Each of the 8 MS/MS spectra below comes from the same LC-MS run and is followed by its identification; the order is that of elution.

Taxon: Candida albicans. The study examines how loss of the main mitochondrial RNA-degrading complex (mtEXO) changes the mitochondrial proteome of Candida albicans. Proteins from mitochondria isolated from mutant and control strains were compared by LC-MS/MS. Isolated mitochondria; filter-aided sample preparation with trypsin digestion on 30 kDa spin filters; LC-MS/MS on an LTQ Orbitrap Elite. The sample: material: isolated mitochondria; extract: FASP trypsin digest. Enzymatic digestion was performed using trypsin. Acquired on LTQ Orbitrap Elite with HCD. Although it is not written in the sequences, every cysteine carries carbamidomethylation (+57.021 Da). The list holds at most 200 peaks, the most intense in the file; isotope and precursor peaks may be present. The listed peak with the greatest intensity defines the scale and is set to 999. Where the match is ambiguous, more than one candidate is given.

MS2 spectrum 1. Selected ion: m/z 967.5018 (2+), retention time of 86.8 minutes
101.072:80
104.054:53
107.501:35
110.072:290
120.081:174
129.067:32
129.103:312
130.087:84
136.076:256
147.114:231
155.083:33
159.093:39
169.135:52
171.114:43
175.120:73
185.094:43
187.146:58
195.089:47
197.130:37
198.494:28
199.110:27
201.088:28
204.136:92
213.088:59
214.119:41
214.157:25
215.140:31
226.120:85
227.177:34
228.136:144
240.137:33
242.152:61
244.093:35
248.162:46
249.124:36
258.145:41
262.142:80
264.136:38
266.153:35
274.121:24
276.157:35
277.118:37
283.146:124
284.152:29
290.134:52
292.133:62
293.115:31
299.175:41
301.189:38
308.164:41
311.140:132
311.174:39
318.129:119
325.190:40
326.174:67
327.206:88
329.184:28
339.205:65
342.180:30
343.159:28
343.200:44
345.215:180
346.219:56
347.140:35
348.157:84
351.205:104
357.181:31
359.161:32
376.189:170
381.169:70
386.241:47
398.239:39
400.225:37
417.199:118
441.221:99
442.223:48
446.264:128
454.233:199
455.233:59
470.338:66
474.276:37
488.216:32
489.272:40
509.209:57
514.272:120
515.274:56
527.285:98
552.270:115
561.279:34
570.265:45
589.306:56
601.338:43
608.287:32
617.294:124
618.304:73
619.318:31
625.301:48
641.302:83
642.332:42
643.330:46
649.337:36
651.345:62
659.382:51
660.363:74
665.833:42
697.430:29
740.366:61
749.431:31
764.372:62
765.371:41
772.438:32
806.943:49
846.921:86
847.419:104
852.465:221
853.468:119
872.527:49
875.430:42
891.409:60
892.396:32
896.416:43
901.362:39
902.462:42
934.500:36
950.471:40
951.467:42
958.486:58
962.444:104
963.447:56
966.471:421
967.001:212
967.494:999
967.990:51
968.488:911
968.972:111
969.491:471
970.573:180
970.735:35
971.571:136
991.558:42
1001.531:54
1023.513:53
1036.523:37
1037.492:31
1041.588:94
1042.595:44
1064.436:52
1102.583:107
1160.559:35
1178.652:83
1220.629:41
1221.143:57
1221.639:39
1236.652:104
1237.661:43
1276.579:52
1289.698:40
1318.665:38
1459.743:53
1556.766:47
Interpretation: FYESVQHAPTLGLINDK via the M+2 peak
Confidence: 99%
Backbone bonds with an ion: 11 of 16 | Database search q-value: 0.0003
Matched peaks: immonium Q at 101.07, immonium H at 110.07, immonium F at 120.08, y1-18 at 129.10, y1-17 at 130.09, immonium Y at 136.08, y1 at 147.11, y2 at 262.14, a2 at 283.15, a2 iso1 at 284.15, b2 at 311.14, y3-17 at 359.16, y3 at 376.19, y4 at 489.27, b4-18 at 509.21, b5-18 at 608.29, y6 at 659.38, b12^2 at 665.83, b7 at 891.41, b8 at 962.44, b8 iso1 at 963.45, y9 at 970.57, y9 iso1 at 971.57, y10 at 1041.59, y10 iso1 at 1042.60, b10 at 1160.56, y11 at 1178.65, y12-17 at 1289.70

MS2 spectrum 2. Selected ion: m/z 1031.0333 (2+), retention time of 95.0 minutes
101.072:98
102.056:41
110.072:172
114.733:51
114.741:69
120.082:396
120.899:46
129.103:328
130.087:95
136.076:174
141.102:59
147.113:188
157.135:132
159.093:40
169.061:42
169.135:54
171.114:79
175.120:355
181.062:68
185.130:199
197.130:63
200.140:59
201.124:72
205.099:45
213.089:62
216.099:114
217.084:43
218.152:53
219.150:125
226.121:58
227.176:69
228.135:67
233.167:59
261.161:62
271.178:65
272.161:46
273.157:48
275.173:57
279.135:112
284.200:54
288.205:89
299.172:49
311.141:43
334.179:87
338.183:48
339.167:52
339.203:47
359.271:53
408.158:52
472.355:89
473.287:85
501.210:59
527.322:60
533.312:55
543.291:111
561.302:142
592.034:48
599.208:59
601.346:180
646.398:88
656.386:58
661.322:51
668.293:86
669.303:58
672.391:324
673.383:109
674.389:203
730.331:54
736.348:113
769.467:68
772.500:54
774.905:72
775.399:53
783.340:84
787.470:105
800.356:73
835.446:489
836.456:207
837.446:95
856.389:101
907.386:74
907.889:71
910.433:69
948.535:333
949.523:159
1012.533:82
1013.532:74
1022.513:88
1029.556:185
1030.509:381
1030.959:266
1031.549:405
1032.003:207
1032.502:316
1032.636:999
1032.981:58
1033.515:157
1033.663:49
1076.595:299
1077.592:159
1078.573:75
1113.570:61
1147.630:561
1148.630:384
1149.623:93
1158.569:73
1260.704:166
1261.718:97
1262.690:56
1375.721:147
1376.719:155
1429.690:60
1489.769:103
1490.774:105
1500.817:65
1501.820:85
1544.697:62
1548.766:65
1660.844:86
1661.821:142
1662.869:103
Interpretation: ALSQGNNDIAQLYAQNAIR via the M+1 peak
Confidence: 95%
Backbone bonds with an ion: 15 of 18 | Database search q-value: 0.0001
Matched peaks: immonium Q at 101.07, immonium Y at 136.08, a2 at 157.14, y1 at 175.12, b2 at 185.13, y2-17 at 271.18, b3 at 272.16, y2 at 288.21, internal NAI at 299.17, y4 at 473.29, y5 at 601.35, b7-17 at 668.29, y6 at 672.39, b8-17 at 783.34, b8 at 800.36, y7 at 835.45, y7 iso1 at 836.46, y8 at 948.54, y9 at 1076.60, y9 iso1 at 1077.59, y10 at 1147.63, y10 iso1 at 1148.63, y10 iso2 at 1149.62, y11 at 1260.70, y11 iso1 at 1261.72, y12 at 1375.72, y12 iso1 at 1376.72, y13 at 1489.77, y13 iso1 at 1490.77, y15 at 1660.84

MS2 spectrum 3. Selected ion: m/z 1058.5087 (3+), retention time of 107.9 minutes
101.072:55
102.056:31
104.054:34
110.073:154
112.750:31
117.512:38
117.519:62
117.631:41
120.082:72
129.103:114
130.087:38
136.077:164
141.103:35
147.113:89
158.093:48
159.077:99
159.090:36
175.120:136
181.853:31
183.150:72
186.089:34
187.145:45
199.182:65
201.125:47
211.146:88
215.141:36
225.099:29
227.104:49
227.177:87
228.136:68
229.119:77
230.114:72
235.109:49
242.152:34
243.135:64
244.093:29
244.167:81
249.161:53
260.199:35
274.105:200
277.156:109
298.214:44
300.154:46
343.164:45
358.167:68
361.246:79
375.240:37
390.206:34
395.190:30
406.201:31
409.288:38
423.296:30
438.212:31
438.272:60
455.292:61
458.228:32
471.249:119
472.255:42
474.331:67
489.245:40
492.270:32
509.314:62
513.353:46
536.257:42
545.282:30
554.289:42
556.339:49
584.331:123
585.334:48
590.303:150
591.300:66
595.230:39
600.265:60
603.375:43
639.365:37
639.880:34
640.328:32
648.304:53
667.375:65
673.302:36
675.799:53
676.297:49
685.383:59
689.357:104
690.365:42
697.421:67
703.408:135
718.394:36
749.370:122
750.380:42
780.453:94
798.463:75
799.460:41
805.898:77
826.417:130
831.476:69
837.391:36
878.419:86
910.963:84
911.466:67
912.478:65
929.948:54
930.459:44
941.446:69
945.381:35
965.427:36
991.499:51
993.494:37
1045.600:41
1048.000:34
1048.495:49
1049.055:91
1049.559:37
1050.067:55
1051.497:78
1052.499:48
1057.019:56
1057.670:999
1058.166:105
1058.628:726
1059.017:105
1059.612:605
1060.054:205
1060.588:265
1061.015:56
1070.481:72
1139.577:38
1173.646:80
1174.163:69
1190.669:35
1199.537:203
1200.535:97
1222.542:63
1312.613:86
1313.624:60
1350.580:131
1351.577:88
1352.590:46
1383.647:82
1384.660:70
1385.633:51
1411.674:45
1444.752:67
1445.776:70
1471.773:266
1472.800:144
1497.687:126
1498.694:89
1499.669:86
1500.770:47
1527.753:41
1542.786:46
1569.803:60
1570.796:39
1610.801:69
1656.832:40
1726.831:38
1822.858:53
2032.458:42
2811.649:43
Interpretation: SADLAENDKDYQPLLNAIEEDHVTNAER via the M+3 peak
Confidence: 99%
Backbone bonds with an ion: 16 of 27 | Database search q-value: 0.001
Matched peaks: immonium Q at 101.07, immonium E at 102.06, immonium H at 110.07, immonium Y at 136.08, y1-17 at 158.09, b2 at 159.08, y1 at 175.12, b3 at 274.11, internal ADL at 300.15, y3-17 at 358.17, internal PLLN at 438.27, b5 at 458.23, y4 at 489.25, y10^2 at 600.27, y11-17^2 at 648.30, b12^2 at 675.80, b12^2 iso1 at 676.30, y6 at 689.36, y6 iso1 at 690.37, y14^2 at 805.90, y7 at 826.42, b15^2 at 837.39, y16^2 at 910.96, y16^2 iso1 at 911.47, b17^2 at 929.95, y8 at 941.45, y18-17^2 at 1048.00, y18-17^2 iso1 at 1048.50, parent-18^3 at 1051.50, y9 at 1070.48, y10 at 1199.54, y10 iso1 at 1200.54, b11 at 1222.54, y11 at 1312.61, y11 iso1 at 1313.62, b12 at 1350.58, b12 iso1 at 1351.58, b12 iso2 at 1352.59, y12 at 1383.65, y12 iso1 at 1384.66, y13 at 1497.69, y13 iso1 at 1498.69, y14 at 1610.80

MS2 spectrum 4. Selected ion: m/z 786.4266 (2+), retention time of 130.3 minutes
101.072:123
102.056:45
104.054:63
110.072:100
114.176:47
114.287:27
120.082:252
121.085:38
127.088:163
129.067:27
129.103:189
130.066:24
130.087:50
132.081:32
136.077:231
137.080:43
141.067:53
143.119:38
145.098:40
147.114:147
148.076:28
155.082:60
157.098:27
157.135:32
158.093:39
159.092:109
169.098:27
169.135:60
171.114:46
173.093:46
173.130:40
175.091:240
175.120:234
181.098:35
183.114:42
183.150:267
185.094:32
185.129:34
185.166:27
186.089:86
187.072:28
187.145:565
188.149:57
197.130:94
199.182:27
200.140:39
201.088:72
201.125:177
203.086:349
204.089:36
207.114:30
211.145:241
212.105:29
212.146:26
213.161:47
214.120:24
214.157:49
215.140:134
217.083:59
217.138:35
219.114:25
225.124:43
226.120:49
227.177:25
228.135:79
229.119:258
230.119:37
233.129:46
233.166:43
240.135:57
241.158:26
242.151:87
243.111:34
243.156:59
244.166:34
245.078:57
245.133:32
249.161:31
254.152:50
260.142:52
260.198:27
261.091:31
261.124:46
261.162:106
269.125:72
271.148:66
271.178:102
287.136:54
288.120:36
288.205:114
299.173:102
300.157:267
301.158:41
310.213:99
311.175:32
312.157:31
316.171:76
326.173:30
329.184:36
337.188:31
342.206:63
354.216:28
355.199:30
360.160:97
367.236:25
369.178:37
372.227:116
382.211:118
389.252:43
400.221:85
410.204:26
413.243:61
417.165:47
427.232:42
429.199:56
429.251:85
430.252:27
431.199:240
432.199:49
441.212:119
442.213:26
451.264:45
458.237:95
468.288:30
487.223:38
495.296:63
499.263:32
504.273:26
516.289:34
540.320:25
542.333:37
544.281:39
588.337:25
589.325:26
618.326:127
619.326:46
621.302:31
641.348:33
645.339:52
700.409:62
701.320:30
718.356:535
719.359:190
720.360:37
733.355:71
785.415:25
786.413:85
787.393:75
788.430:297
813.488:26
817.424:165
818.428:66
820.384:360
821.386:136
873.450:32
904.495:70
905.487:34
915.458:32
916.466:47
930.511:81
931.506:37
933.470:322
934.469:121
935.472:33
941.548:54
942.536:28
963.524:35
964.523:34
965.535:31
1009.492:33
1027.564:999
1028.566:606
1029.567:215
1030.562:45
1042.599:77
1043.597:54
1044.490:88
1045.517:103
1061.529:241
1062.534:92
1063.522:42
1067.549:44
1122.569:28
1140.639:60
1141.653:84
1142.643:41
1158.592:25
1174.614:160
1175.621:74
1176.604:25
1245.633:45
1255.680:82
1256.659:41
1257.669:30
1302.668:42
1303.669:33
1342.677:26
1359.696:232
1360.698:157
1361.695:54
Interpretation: AMLDLPIVPYPGER via the M+1 peak
Confidence: 99%
Backbone bonds with an ion: 10 of 13 | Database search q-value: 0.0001
Matched peaks: immonium E at 102.06, immonium M at 104.05, immonium Y at 136.08, immonium Y iso1 at 137.08, y1-17 at 158.09, a2 at 175.09, y1 at 175.12, b2 at 203.09, b2 iso1 at 204.09, y2-17 at 287.14, internal PIV at 310.21, b3 at 316.17, internal DLP at 326.17, internal LDL at 342.21, internal MLD at 360.16, b4 at 431.20, b4 iso1 at 432.20, y4-17 at 441.21, y4-17 iso1 at 442.21, y4 at 458.24, a5 at 516.29, b5 at 544.28, y5 at 621.30, y6 at 718.36, y6 iso1 at 719.36, y6 iso2 at 720.36, y7 at 817.42, y7 iso1 at 818.43, y8 at 930.51, y8 iso1 at 931.51, y9 at 1027.56, y9 iso1 at 1028.57, y9 iso2 at 1029.57, y9 iso3 at 1030.56, y10 at 1140.64, y11 at 1255.68

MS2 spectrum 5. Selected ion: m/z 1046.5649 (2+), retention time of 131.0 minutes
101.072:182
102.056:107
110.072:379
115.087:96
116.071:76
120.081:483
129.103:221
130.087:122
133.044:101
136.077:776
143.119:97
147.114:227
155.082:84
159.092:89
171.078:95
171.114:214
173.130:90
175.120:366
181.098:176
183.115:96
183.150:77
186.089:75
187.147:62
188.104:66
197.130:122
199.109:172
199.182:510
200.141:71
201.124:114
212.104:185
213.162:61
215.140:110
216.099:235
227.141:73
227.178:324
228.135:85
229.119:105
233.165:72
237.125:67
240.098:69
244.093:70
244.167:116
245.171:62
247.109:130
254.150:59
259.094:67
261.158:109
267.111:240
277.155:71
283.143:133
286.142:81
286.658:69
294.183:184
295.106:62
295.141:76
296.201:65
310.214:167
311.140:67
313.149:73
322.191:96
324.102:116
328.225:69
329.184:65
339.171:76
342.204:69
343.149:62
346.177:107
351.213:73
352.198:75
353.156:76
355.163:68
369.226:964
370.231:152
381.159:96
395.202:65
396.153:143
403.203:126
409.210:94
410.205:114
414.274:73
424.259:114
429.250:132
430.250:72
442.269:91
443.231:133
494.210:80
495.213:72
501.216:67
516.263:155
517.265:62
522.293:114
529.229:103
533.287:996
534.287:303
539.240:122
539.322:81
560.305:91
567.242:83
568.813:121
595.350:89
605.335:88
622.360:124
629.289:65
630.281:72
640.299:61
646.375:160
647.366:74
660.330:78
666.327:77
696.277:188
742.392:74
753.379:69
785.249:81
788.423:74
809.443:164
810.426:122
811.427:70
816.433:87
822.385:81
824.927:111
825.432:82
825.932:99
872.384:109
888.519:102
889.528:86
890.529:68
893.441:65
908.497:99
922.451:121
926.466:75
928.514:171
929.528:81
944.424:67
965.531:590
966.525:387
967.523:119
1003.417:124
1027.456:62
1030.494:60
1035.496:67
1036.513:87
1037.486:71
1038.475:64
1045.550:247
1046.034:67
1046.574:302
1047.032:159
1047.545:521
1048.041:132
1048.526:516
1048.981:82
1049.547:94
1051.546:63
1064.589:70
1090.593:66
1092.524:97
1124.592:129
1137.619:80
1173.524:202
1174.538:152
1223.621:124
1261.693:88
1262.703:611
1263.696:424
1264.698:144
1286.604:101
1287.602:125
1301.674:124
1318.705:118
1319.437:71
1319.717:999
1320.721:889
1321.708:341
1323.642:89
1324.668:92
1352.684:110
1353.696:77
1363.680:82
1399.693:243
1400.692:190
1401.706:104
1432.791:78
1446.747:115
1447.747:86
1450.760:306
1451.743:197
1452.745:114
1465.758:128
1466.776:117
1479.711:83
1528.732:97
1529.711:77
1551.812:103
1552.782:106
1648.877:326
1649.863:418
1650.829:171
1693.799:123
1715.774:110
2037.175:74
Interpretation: LITNPTMGPTVGVYIPNFR via the M+2 peak
Confidence: 99%
Backbone bonds with an ion: 15 of 18 | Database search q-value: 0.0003
Matched peaks: immonium F at 120.08, immonium Y at 136.08, internal GP at 155.08, internal PT-28 at 171.11, internal TV-28 at 173.13, y1 at 175.12, internal PT-18 at 181.10, internal TV-18 at 183.12, internal IT-28 at 187.15, internal TN-28 at 188.10, internal IT-18 at 197.13, internal PT at 199.11, a2 at 199.18, internal TV at 201.12, internal NP at 212.10, internal IT at 215.14, internal TN at 216.10, b2 at 227.18, internal YI at 277.16, b3-18 at 310.21, y2 at 322.19, b3 at 328.23, internal ITN at 329.18, a4 at 414.27, b4-18 at 424.26, b4 at 442.27, y4-17 at 516.26, y4-17 iso1 at 517.27, b5-17 at 522.29, y4 at 533.29, y4 iso1 at 534.29, b5 at 539.32, b6-18 at 622.36, y5 at 646.38, y6 at 809.44, b8-18 at 810.43, b8-18 iso1 at 811.43, y15-17^2 at 816.43, y15^2 at 824.93, y15^2 iso1 at 825.43, y15^2 iso2 at 825.93, y7 at 908.50, y8 at 965.53, y9 at 1064.59, y11 at 1262.70, y12 at 1319.72, y12 iso1 at 1320.72, y13 at 1450.76, y14 at 1551.81, y15 at 1648.88

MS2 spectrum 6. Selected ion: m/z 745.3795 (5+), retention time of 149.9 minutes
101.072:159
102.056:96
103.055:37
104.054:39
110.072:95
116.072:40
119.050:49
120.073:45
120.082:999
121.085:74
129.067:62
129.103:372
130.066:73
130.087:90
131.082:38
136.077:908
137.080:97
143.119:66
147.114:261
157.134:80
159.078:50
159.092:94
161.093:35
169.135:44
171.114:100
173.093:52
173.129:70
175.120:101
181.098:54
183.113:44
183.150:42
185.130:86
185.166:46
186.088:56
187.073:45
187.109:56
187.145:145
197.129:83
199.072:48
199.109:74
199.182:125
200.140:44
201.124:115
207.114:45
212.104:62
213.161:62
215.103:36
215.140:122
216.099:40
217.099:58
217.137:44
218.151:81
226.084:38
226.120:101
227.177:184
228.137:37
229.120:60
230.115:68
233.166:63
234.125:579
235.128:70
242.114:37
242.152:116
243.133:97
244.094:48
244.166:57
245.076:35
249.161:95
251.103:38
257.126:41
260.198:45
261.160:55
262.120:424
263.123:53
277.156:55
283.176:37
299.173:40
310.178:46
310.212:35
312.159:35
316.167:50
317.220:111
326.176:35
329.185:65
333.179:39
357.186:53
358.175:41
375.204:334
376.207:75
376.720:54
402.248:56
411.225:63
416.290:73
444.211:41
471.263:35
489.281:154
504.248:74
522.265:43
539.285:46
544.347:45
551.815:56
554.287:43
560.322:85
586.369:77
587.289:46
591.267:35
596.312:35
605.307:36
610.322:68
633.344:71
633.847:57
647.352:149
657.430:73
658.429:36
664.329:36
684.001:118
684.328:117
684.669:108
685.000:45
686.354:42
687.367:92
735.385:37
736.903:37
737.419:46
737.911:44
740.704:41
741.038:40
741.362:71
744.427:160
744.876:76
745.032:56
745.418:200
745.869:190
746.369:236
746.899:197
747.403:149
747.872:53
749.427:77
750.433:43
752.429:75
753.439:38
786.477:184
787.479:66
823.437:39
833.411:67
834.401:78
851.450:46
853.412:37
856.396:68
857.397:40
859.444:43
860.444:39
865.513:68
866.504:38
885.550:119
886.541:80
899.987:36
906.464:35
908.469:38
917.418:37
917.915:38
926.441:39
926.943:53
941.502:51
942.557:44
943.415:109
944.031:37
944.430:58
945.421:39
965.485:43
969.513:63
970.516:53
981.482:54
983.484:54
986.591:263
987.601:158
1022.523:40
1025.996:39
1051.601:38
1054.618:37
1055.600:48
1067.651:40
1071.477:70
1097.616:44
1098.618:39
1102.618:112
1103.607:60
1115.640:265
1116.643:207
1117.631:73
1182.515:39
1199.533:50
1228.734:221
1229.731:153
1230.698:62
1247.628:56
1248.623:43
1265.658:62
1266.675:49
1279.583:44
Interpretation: STKPPIQLFGIDGTYANALYSATIQQSDMAQTYK via the M+1 peak
Confidence: 85%
Backbone bonds with an ion: 13 of 33 | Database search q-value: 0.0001
Matched peaks: immonium Q at 101.07, immonium M at 104.05, immonium F at 120.08, immonium F iso1 at 121.09, y1-18 at 129.10, y1-17 at 130.09, immonium Y at 136.08, immonium Y iso1 at 137.08, y1 at 147.11, b3^2 at 159.09, a2 at 161.09, b4-17^2 at 199.11, internal ANA at 257.13, b3-18 at 299.17, y2 at 310.18, b7^2 at 376.72, y3 at 411.23, y4-17 at 522.27, y4 at 539.29, y10-18^2 at 591.27, y5 at 610.32, y6 at 741.36, b7 at 752.43, b7 iso1 at 753.44, y7 at 856.40, y7 iso1 at 857.40, b8 at 865.51, y8 at 943.42, b10-18 at 1051.60, y9 at 1071.48, y10-17 at 1182.52, y10 at 1199.53

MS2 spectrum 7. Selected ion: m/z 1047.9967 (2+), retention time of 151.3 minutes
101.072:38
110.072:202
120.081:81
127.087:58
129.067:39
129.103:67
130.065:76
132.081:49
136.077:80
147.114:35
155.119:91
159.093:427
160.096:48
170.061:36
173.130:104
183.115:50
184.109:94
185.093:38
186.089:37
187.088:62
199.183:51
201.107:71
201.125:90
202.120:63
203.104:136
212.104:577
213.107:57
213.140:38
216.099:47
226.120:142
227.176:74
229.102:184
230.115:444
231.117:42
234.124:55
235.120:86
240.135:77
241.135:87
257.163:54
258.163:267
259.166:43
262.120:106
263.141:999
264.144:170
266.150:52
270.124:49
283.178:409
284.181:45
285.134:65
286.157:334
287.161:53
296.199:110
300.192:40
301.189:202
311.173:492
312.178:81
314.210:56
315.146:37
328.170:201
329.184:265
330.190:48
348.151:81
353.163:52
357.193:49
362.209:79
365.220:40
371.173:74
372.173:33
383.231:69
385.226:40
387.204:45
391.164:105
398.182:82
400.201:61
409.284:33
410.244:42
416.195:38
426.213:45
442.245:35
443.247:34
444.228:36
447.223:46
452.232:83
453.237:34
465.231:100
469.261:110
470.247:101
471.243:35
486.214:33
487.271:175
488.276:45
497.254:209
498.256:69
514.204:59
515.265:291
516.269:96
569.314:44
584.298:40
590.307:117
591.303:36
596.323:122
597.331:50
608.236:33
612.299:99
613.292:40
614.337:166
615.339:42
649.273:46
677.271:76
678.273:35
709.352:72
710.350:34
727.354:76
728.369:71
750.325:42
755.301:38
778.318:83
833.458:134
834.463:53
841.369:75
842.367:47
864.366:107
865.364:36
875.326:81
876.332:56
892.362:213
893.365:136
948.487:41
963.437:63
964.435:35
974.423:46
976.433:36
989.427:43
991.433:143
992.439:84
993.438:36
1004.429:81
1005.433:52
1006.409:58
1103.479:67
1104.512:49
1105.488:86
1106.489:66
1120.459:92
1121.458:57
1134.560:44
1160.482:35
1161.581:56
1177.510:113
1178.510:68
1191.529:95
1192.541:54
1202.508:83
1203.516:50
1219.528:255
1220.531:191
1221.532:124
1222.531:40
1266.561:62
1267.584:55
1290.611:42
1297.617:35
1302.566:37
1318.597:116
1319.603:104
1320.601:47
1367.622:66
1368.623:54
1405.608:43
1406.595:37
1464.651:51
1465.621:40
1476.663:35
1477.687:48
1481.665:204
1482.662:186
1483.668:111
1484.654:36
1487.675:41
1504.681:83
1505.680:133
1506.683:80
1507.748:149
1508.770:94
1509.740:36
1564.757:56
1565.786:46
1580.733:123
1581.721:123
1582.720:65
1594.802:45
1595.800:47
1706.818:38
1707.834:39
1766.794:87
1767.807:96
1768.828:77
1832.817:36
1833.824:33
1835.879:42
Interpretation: AGTVWVNTYNDFHPMVPF
Confidence: 99%
Backbone bonds with an ion: 12 of 17 | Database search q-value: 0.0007 | Peptide ends: one end was not made by the enzyme
Matched peaks: a2 at 101.07, immonium H at 110.07, immonium F at 120.08, b2 at 129.07, immonium Y at 136.08, immonium W at 159.09, immonium W iso1 at 160.10, internal TV-28 at 173.13, internal TV-18 at 183.12, internal PM-28 at 201.11, internal TV at 201.13, a3 at 202.12, b3-18 at 212.10, b3-18 iso1 at 213.11, internal NT at 216.10, internal PM at 229.10, b3 at 230.12, internal MV at 231.12, internal HP at 235.12, internal VW-28 at 258.16, internal VW-28 iso1 at 259.17, y2 at 263.14, y2 iso1 at 264.14, internal FH at 285.13, internal VW at 286.16, internal VW iso1 at 287.16, a4 at 301.19, b4-18 at 311.17, b4-18 iso1 at 312.18, internal PMV at 328.17, b4 at 329.18, b4 iso1 at 330.19, y3 at 362.21, internal VWV at 385.23, internal TVW at 387.20, internal WVN at 400.20, internal GTVW at 444.23, internal HPMV at 465.23, a5 at 487.27, a5 iso1 at 488.28, b5-18 at 497.25, b5-18 iso1 at 498.26, internal NDFH at 514.20, b5 at 515.27, b5 iso1 at 516.27, y5 at 590.31, b6-18 at 596.32, b6-18 iso1 at 597.33, b6 at 614.34, b6 iso1 at 615.34, y6 at 727.35, b7 at 728.37, y9 at 1103.48, y10 at 1266.56, y11 at 1367.62, y11 iso1 at 1368.62, y12-17 at 1464.65, a13 at 1477.69, y12 at 1481.67, y12 iso1 at 1482.66, y12 iso2 at 1483.67, b13-18 at 1487.68, b13 at 1505.68, b13 iso1 at 1506.68, y13 at 1580.73, y14 at 1766.79, y14 iso1 at 1767.81, b16 at 1832.82, b16 iso1 at 1833.82

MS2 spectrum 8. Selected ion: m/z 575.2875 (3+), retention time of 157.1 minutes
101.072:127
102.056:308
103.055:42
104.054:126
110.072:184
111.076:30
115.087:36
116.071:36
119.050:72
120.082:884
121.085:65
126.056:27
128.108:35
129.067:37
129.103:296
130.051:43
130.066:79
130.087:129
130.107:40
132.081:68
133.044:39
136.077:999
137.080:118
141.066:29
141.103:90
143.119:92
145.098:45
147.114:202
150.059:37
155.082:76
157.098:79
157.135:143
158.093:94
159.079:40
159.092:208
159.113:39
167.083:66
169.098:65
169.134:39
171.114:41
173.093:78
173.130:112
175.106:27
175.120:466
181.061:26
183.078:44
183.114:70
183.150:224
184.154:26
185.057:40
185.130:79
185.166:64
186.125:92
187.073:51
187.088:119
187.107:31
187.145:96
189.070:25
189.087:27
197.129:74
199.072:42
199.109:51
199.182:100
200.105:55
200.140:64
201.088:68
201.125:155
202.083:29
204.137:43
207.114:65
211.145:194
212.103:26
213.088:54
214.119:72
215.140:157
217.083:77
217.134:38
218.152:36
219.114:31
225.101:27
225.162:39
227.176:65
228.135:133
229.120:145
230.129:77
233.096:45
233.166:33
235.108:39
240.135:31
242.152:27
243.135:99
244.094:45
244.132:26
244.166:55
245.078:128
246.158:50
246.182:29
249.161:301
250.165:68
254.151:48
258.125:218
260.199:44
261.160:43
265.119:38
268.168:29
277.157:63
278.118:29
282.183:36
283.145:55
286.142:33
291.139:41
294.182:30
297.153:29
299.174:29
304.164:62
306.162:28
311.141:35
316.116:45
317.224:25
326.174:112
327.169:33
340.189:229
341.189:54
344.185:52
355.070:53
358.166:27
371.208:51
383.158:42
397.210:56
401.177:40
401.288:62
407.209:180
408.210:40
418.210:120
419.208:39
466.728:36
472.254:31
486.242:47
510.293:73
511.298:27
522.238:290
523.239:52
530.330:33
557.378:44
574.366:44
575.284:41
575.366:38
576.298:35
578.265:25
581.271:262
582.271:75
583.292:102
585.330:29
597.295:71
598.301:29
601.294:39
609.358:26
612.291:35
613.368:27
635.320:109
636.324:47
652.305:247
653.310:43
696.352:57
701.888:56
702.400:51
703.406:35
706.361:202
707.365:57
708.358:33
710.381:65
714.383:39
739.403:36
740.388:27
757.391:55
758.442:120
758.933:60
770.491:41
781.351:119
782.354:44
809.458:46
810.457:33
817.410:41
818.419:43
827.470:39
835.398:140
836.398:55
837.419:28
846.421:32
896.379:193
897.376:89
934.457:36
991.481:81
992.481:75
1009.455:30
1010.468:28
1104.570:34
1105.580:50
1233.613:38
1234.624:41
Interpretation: AWIETLLDEAYNER via the M+1 peak
Confidence: 99%
Backbone bonds with an ion: 11 of 13 | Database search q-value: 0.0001
Matched peaks: immonium E at 102.06, immonium Y at 136.08, immonium Y iso1 at 137.08, y1-17 at 158.09, immonium W at 159.09, y1 at 175.12, a2 at 230.13, b2 at 258.13, y4^2 at 291.14, y2 at 304.16, internal DEA at 316.12, internal IET-18 at 326.17, internal IET at 344.19, internal LDE at 358.17, b3 at 371.21, y3-17 at 401.18, y3 at 418.21, y4 at 581.27, y4 iso1 at 582.27, b5-18 at 583.29, b5 at 601.29, y5 at 652.31, y5 iso1 at 653.31, b6 at 714.38, y6 at 781.35, y6 iso1 at 782.35, b7-18 at 809.46, b7-18 iso1 at 810.46, y13-18^2 at 817.41, b7 at 827.47, y7 at 896.38, y7 iso1 at 897.38, y8 at 1009.46